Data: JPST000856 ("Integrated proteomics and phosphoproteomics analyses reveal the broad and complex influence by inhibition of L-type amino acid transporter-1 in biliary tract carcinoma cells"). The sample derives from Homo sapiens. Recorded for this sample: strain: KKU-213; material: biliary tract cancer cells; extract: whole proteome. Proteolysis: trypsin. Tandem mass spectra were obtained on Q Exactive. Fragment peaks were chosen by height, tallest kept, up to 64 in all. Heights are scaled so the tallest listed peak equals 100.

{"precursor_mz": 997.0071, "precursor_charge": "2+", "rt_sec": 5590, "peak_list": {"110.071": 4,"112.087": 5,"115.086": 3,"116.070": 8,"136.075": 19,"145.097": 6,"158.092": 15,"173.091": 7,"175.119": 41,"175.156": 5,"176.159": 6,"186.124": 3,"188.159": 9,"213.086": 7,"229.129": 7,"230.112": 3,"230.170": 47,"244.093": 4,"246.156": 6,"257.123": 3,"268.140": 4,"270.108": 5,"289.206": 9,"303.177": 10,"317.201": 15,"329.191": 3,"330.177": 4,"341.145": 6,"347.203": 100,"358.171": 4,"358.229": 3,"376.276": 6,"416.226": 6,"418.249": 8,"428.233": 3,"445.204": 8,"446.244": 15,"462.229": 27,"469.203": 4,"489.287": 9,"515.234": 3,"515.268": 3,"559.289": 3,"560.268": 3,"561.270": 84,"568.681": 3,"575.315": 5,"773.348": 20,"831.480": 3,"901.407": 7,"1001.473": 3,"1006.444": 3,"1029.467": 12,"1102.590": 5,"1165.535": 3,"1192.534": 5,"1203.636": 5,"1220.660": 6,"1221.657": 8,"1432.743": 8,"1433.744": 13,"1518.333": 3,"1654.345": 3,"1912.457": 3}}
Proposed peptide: [TMT6plex]-SEDPDQQYLILN[Deamidated]TAR
Estimated probability: 99%
Not ruled out: -
Chemical formula: C83[13C]4H138N21[15N]O31
Calculated mass: 1992.0003 Da
Precursor error: -0.3 ppm
Backbone bonds with an ion: 12 of 14
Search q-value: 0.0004
Species: Homo sapiens
Observed mass: 1992.000 Da
Order not shown by the fragments: P4-D5
Peaks accounted for: 112.087 = immonium R-17 | 136.075 = immonium Y | 145.097 = TA-28 internal | 158.092 = y(1)-17 | 173.091 = TA internal | 175.119 = y(1) | 213.086 = DP internal | 229.129 = y(2)-17 | 230.170 = cleaved tag | 244.093 = DQ internal | 246.156 = y(2) | 257.123 = QQ internal | 289.206 = a(1) | 317.201 = b(1) | 329.191 = y(3)-18 | 330.177 = y(3)-17 | 341.145 = PDQ internal | 347.203 = y(3) | 418.249 = a(2) | 428.233 = b(2)-18 | 445.204 = y(4)-17 | 446.244 = b(2) | 462.229 = y(4) | 469.203 = PDQQ internal | 561.270 = b(3) | 575.315 = y(5) | 773.348 = b(5) | 901.407 = b(6) | 1001.473 = a(7) | 1029.467 = b(7) | 1192.534 = b(8) | 1203.636 = y(10)-17 | 1220.660 = y(10) | 1221.657 = y(10) M+1 | 1432.743 = y(12) | 1433.744 = y(12) M+1